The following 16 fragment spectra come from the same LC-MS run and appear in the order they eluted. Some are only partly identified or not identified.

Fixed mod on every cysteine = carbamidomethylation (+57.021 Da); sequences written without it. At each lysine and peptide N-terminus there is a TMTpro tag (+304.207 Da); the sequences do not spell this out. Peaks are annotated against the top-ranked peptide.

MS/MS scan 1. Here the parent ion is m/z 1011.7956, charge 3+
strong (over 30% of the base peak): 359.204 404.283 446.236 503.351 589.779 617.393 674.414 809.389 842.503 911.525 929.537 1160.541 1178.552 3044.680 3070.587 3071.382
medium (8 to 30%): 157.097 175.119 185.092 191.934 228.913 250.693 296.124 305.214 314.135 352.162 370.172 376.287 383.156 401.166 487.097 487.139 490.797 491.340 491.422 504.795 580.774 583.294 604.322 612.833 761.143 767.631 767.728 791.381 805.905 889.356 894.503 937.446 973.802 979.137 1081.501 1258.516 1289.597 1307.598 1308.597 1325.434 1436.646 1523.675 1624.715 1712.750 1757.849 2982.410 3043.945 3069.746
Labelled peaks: 175.119 = y1 | 359.204 = y3 | 446.236 = y4 | 583.294 = y5 | 809.389 = y7 | 937.446 = y8 | 1081.501 = y10 | 1178.552 = y11 | 589.779 = y11^2+ | 1307.598 = y12 | 1436.646 = y13 | 1523.675 = y14 | 1624.715 = y15 | 404.283 = b1 | 503.351 = b2 | 617.393 = b3 | 674.414 = b4 | 842.503 = b6 | 929.537 = b7 | 791.381 = y7-18 | 1160.541 = y11-18 | 580.774 = y11-18^2+ | 1289.597 = y12-18 | 911.525 = b7-18 | 1757.849 = b15-98 | 376.287 = a1 | 979.137 = precursor-98^3+ | 157.097 = int. SP-28 | 185.092 = int. SP | 370.172 = int. PGSQ | 305.214 = whole tag | 1308.597 = y12 isotope
Suggested sequence: VVNGPASPS(+79.97)ESTSEEPGSQPEHSPSR (moderate, 65%) or VVNGPAS(+79.97)PSESTSEEPGSQPEHSPSR (very weak, 15%) or VVNGPASPSES(+79.97)TSEEPGSQPEHSPSR (very weak, 15%)
The site of the modification is ambiguous.

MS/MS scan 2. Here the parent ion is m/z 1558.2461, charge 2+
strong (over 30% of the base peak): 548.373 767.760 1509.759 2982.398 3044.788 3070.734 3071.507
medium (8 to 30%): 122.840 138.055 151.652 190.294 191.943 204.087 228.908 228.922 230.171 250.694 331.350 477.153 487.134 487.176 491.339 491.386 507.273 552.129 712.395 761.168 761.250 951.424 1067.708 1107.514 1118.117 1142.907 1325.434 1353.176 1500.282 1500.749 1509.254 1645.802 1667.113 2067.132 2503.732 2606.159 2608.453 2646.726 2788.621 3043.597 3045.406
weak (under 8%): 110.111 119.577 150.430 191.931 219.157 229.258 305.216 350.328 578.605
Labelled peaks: 548.373 = y2 | 1067.708 = y4 | 507.273 = b2 | 951.424 = b6 | 1107.514 = b8 | 1509.254 = precursor-98^2+ | 305.216 = whole tag | 1509.759 = precursor-98^2+ isotope
Suggested sequence: SDAEEDGVTGS(+79.97)QDEEDSKPK (weak, 55%) or SDAEEDGVT(+79.97)GSQDEEDSKPK (very weak, 35%)
The site of the modification is ambiguous.

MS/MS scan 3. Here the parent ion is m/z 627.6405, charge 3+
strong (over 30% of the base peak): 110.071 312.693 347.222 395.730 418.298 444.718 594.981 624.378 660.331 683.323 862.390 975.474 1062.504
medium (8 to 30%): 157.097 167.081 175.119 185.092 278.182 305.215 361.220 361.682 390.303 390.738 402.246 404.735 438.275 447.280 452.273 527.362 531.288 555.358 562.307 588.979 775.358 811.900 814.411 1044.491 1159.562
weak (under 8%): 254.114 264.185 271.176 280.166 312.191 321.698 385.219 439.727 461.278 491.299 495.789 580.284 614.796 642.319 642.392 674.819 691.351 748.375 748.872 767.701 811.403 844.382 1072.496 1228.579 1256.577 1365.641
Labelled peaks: 175.119 = y1 | 402.246 = y3 | 531.288 = y4 | 660.331 = y5 | 775.358 = y6 | 862.390 = y7 | 975.474 = y8 | 1062.504 = y9 | 1159.562 = y10 | 580.284 = y10^2+ | 418.298 = b1 | 555.358 = b2 | 278.182 = b2^2+ | 361.682 = b3^2+ | 271.176 = y2-17 | 385.219 = y3-17 | 642.319 = y5-18 | 844.382 = y7-18 | 1044.491 = y9-18 | 1228.579 = y11-98 | 614.796 = y11-98^2+ | 1365.641 = y12-98 | 683.323 = y12-98^2+ | 624.378 = b3-98 | 312.693 = b3-98^2+ | 361.220 = b4-98^2+ | 404.735 = b5-98^2+ | 444.718 = b5-18^2+ | 461.278 = b6-98^2+ | 562.307 = b8-98^2+ | 691.351 = b10-98^2+ | 748.375 = b11-98^2+ | 390.303 = a1 | 527.362 = a2 | 594.981 = precursor-98^3+ | 157.097 = int. PS-28 | 167.081 = int. PS-18 | 185.092 = int. PS | 110.071 = immonium H | 305.215 = whole tag | 748.872 = b11-98^2+ isotope
Suggested sequence: LHS(+79.97)PSLSDEENLR (very strong, 99%)

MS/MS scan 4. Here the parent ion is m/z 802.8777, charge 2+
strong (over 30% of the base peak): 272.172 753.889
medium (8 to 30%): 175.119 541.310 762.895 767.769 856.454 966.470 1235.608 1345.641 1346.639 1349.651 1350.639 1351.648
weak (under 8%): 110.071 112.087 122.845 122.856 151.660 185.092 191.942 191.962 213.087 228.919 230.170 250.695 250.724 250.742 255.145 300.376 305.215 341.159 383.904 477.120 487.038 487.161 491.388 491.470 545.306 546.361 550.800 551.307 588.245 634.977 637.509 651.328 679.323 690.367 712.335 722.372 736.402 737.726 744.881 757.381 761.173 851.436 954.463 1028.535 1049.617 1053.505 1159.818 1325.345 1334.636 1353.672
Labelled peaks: 175.119 = y1 | 272.172 = y2 | 651.328 = b4 | 851.436 = b6 | 966.470 = b7 | 1053.505 = b8 | 255.145 = y2-17 | 541.310 = y5-98 | 856.454 = y8-98 | 1235.608 = b10-98 | 753.889 = precursor-98^2+ | 112.087 = immonium R-17 | 305.215 = whole tag
Suggested sequence: GSSDSLDSLS(+79.97)PR (very strong, 98%)

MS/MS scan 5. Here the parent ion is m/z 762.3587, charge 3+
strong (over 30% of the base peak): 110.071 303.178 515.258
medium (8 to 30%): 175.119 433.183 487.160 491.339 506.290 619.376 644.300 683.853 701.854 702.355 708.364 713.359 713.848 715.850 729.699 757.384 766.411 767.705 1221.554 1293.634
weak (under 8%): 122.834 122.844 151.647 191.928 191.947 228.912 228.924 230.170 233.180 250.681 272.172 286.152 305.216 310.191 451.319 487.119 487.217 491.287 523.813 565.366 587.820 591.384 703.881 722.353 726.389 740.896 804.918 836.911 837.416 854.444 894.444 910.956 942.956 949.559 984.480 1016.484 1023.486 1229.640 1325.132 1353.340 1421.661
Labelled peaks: 175.119 = y1 | 303.178 = y2 | 515.258 = y4 | 644.300 = y5 | 757.384 = y6 | 894.444 = y7 | 1023.486 = y8 | 506.290 = b2 | 619.376 = b3 | 766.411 = b4 | 286.152 = y2-17 | 1221.554 = y10-98 | 1421.661 = y12-98 | 1293.634 = b9-98 | 715.850 = b10-98^2+ | 836.911 = b12-98^2+ | 942.956 = b14-98^2+ | 591.384 = a3 | 729.699 = precursor-98^3+ | 110.071 = immonium H | 305.216 = whole tag | 837.416 = b12-98^2+ isotope
Suggested sequence: NSLM(+15.99)SLS(+79.97)EEHLEPDQR (moderate, 75%) or NSLM(+15.99)S(+79.97)LSEEHLEPDQR (very weak, 25%)
The site of the modification is ambiguous.

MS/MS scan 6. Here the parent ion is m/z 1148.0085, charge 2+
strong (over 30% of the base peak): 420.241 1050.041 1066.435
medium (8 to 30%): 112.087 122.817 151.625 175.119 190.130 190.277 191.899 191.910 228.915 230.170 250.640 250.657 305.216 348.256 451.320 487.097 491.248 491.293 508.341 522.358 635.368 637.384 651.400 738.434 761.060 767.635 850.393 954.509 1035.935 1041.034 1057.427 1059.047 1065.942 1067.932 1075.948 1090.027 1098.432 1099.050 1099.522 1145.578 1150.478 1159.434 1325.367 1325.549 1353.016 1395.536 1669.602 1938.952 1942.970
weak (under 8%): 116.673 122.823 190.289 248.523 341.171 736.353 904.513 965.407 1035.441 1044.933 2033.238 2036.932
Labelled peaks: 451.320 = y1 | 508.341 = y2 | 637.384 = y3 | 738.434 = y4 | 954.509 = y6 | 635.368 = b4 | 904.513 = b7-98 | 348.256 = a1 | 305.216 = whole tag
Suggested sequence: ASATS(+79.97)LSGS(+79.97)DSETEGK (weak, 55%) or ASATSLS(+79.97)GS(+79.97)DSETEGK (very weak, 15%) or ASATS(+79.97)LS(+79.97)GSDSETEGK (very weak, 10%)
The site of the modification is ambiguous.

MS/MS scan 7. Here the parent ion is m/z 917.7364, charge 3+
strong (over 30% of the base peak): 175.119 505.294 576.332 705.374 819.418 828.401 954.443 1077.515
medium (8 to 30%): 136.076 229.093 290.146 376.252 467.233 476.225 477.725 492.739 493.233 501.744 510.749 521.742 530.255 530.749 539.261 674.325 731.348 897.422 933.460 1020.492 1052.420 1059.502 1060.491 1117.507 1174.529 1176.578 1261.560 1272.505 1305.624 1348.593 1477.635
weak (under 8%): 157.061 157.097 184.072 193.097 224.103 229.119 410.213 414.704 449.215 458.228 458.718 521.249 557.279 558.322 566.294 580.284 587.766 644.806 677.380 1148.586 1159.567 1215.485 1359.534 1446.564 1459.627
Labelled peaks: 175.119 = y1 | 290.146 = y2 | 476.225 = y3 | 674.325 = y5 | 731.348 = y6 | 828.401 = y7 | 414.704 = y7^2+ | 1052.420 = y9 | 1215.485 = y10 | 1272.505 = y11 | 1359.534 = y12 | 1446.564 = y13 | 376.252 = b1 | 505.294 = b2 | 576.332 = b3 | 705.374 = b4 | 819.418 = b5 | 933.460 = b6 | 1020.492 = b7 | 1077.515 = b8 | 1176.578 = b9 | 1305.624 = b10 | 897.422 = y8-98 | 449.215 = y8-98^2+ | 954.443 = y9-98 | 477.725 = y9-98^2+ | 1117.507 = y10-98 | 1174.529 = y11-98 | 587.766 = y11-98^2+ | 1261.560 = y12-98 | 1348.593 = y13-98 | 1477.635 = y14-98 | 558.322 = b3-18 | 1059.502 = b8-18 | 1060.491 = b8-17 | 677.380 = a4 | 1148.586 = a9 | 157.097 = int. GV | 229.093 = int. NN | 229.119 = int. VE | 539.261 = int. PGPTW | 136.076 = immonium Y
Suggested sequence: AEAENNSGVESSGYGS(+79.97)PGPTWDR (very strong, 99%)

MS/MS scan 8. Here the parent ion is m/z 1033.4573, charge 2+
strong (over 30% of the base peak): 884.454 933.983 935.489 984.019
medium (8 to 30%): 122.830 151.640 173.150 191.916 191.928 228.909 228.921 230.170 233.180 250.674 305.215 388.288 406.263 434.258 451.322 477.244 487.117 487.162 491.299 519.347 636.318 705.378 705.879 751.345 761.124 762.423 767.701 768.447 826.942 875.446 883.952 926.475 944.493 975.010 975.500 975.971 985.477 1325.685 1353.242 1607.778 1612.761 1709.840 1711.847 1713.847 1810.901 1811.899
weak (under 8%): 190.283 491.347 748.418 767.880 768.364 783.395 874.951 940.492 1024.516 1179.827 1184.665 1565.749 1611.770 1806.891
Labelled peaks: 451.322 = y1 | 768.447 = y4 | 940.492 = y6 | 406.263 = b1 | 519.347 = b2 | 1024.516 = y7-17 | 491.347 = a2 | 305.215 = whole tag
Suggested sequence: TLGS(+79.97)DS(+79.97)TGDTSEK (weak, 55%) or TLGS(+79.97)DST(+79.97)GDTSEK (very weak, 25%) or TLGSDS(+79.97)T(+79.97)GDTSEK (very weak, 10%)
The site of the modification is ambiguous.

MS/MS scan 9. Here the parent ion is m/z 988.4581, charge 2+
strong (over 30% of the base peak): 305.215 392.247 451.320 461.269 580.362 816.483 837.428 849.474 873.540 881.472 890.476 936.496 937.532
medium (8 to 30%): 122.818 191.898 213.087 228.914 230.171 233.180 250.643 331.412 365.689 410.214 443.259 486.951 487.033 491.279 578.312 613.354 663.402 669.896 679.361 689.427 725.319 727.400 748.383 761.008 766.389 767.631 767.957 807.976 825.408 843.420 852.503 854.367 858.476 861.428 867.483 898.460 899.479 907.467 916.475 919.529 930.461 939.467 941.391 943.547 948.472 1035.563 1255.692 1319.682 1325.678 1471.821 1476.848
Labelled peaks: 451.320 = y1 | 580.362 = y2 | 727.400 = y3 | 937.532 = y5 | 392.247 = b1 | 663.402 = y3-64 | 873.540 = y5-64 | 919.529 = y5-18 | 1319.682 = y9-98 | 461.269 = b2-98 | 725.319 = b4-18 | 854.367 = b5-18 | 941.391 = b6-98 | 939.467 = precursor-98^2+ | 305.215 = whole tag
Suggested sequence: SS(+79.97)PSES(+79.97)PLM(+15.99)EK (moderate, 70%) or SS(+79.97)PS(+79.97)ESPLM(+15.99)EK (very weak, 25%)
The site of the modification is ambiguous.

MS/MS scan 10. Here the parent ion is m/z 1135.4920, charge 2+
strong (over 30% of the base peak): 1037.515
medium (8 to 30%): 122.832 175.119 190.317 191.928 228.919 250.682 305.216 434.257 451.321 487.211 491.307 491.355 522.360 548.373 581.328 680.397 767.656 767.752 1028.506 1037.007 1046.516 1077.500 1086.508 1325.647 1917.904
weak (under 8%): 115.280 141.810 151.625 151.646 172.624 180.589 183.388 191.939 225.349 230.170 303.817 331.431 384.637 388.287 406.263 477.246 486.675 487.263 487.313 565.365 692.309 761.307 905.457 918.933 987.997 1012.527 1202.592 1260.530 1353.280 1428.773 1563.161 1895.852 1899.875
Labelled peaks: 451.321 = y1 | 565.365 = y2 | 1012.527 = y7 | 434.257 = b1 | 581.328 = b2 | 680.397 = b3 | 406.263 = a1 | 1086.508 = precursor-98^2+ | 305.216 = whole tag
Suggested sequence: EFVS(+79.97)S(+79.97)DESSSGENK (moderate, 80%)

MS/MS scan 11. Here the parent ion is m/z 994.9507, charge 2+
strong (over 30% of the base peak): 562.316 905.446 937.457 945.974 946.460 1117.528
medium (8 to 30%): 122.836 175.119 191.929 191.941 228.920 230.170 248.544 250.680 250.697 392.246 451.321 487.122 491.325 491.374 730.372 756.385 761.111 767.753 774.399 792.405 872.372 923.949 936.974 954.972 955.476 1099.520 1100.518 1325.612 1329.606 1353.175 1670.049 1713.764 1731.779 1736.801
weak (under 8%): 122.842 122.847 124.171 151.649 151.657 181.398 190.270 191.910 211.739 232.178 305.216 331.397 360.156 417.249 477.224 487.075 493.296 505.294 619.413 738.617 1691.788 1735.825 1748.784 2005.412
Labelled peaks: 175.119 = y1 | 417.249 = y3 | 905.446 = y7 | 1117.528 = y9 | 1329.606 = y11 | 392.246 = b1 | 493.296 = b2 | 872.372 = b5 | 1099.520 = y9-18 | 562.316 = b3-98 | 774.399 = b5-98 | 305.216 = whole tag
Suggested sequence: STS(+79.97)PDPDWSSQLER (very strong, 99%)

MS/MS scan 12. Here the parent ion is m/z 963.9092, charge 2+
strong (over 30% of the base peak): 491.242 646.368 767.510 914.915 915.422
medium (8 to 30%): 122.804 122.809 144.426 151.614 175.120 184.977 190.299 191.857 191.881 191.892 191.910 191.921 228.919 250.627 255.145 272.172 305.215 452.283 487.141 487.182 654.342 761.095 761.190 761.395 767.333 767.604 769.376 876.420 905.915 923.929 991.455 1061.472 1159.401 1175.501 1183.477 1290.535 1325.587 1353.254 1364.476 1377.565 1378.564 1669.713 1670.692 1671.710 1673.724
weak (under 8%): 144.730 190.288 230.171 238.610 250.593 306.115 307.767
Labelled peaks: 175.120 = y1 | 272.172 = y2 | 646.368 = y5 | 761.395 = y6 | 876.420 = y7 | 991.455 = y8 | 452.283 = b1 | 654.342 = b3 | 769.376 = b4 | 255.145 = y2-17 | 1175.501 = y10-98 | 1290.535 = y11-98 | 1377.565 = y12-98 | 1183.477 = b8-98 | 914.915 = precursor-98^2+ | 305.215 = whole tag | 915.422 = precursor-98^2+ isotope | 1378.564 = y12-98 isotope
Suggested sequence: FSDDS(+79.97)DDDFVQPR (very strong, 99%)

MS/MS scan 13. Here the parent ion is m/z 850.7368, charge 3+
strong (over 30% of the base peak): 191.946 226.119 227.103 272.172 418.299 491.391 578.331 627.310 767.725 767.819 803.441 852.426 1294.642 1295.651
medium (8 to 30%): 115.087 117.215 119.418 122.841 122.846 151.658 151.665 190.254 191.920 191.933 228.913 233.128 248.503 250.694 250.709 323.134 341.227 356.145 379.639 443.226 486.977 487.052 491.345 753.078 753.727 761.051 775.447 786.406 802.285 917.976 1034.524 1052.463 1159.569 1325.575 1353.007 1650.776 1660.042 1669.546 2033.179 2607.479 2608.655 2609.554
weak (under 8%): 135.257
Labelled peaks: 272.172 = y2 | 627.310 = y5 | 852.426 = y7 | 418.299 = b1 | 578.331 = b2 | 803.441 = b4 | 1034.524 = y9-98 | 1294.642 = y11-98 | 775.447 = a4 | 356.145 = int. PEE | 1295.651 = y11-98 isotope
Suggested sequence: LCPQPEEPYLS(+79.97)PQPEEPR (strong, 90%)

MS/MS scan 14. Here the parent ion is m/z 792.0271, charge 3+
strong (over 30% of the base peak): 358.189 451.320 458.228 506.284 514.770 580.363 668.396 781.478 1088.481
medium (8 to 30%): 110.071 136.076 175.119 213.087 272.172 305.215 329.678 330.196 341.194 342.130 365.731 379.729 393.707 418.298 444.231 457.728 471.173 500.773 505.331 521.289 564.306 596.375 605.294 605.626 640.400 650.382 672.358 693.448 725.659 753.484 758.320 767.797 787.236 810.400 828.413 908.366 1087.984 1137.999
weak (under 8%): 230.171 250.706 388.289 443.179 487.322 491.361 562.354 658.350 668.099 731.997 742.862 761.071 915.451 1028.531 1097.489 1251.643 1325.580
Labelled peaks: 175.119 = y1 | 506.284 = y4 | 418.298 = b1 | 505.331 = b2 | 668.396 = b3 | 781.478 = b4 | 1251.643 = b8 | 672.358 = y6-98 | 487.322 = b2-18 | 650.382 = b3-18 | 640.400 = a3 | 753.484 = a4 | 342.130 = int. PDE | 471.173 = int. PDEE | 110.071 = immonium H | 136.076 = immonium Y | 305.215 = whole tag
Suggested sequence: ISYIPDEEVSS(+79.97)PS(+79.97)PPHR (moderate, 80%) or ISYIPDEEVS(+79.97)SPS(+79.97)PPHR (very weak, 15%)
The site of the modification is ambiguous.

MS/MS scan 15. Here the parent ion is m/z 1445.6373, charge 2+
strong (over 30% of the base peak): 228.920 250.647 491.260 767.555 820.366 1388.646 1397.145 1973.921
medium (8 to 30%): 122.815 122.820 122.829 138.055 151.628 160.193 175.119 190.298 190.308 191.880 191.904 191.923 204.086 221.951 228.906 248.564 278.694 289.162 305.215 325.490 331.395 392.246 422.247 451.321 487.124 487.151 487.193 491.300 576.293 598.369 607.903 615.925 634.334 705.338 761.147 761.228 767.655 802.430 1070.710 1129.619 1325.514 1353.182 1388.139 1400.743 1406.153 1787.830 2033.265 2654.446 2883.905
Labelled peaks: 175.119 = y1 | 289.162 = y2 | 598.369 = y5 | 1129.619 = y11 | 1400.743 = y14 | 1973.921 = y19 | 392.246 = b1 | 576.293 = b3-98 | 705.338 = b4-98 | 305.215 = whole tag
Suggested sequence: SDS(+79.97)ENGEEEEAAEAGAFNAPVINR (strong, 85%)

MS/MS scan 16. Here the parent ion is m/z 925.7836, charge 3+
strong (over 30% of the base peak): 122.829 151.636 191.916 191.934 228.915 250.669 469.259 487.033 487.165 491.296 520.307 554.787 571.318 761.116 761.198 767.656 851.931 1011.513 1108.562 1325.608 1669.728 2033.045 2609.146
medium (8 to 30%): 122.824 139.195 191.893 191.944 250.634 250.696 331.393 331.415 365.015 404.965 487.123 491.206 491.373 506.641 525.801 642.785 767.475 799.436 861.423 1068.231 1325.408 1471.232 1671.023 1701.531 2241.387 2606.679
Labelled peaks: 571.318 = y5 | 799.436 = y7 | 1011.513 = y9 | 1108.562 = y10 | 554.787 = y10^2+ | 520.307 = b2
Suggested sequence: SQPPS(+79.97)PGLIAS(+79.97)PAPPDLDPEAVR (weak, 60%)

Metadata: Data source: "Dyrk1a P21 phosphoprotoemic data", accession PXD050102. Sample organism: Mus musculus. Whole brains snap-frozen, trypsin-digested, fractionated by solid-phase extraction; phosphopeptides enriched by site-specific antibody immunoaffinity (protein A beads); LC-MS/MS on Orbitrap Fusion. Sample conditions: material: whole brain; time: postnatal day 21; extract: phosphopeptide immunoaffinity enrichment. Proteins were proteolysed with trypsin. Data were collected with HCD fragmentation on Orbitrap Fusion.